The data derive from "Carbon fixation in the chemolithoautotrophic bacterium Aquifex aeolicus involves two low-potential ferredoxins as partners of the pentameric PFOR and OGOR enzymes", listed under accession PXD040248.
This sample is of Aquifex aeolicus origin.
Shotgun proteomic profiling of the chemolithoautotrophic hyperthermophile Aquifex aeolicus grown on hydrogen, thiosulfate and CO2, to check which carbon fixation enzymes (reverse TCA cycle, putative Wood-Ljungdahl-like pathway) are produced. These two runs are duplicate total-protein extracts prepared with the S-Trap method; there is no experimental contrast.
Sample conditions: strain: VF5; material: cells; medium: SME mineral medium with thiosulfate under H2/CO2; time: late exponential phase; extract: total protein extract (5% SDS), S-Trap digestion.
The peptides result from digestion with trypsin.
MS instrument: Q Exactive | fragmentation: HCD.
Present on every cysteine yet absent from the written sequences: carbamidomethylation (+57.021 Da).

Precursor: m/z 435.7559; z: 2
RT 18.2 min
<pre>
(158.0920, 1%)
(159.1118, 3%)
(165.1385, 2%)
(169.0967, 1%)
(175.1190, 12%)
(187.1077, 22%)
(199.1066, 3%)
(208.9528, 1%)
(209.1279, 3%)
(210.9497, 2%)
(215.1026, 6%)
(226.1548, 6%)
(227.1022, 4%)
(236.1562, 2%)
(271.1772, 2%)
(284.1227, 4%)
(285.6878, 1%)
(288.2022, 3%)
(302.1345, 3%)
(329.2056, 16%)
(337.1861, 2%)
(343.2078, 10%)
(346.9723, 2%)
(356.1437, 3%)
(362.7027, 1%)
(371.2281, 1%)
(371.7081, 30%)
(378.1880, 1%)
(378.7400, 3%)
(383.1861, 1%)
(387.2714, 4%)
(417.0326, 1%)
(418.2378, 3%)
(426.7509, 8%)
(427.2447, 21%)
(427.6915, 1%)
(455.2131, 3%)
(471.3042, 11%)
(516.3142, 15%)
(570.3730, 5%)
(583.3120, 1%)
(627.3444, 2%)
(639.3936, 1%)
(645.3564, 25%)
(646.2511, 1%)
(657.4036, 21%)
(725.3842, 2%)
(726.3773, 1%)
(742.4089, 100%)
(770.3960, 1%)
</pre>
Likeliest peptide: KPEEIVR
ID confidence: 0.80
Runners-up: KPEEVIR (prob. 0.15)
Measured neutral mass: 869.497 Da
Explained peaks (best match):
742.4089  y6
371.7081  y6++
645.3564  y5
427.2447  precursor-NH3++
516.3142  y4
175.1190  y1
426.7509  precursor-H2O++
226.1548  b2
387.2714  y3
227.1022  PE internal
199.1066  PE-CO internal
356.1437  PEE internal
209.1279  b2-NH3
725.3842  y6-NH3
337.1861  b3-H2O
627.3444  y5-H2O
158.0920  y1-NH3
362.7027  y6-H2O++
Likely co-fragmented peptide: DVSVKPAR (2+, m/z 436.25): b2 215.1026, b3 302.1345, y3 343.2078, y4 471.3042, y5 570.3730, y6 657.4036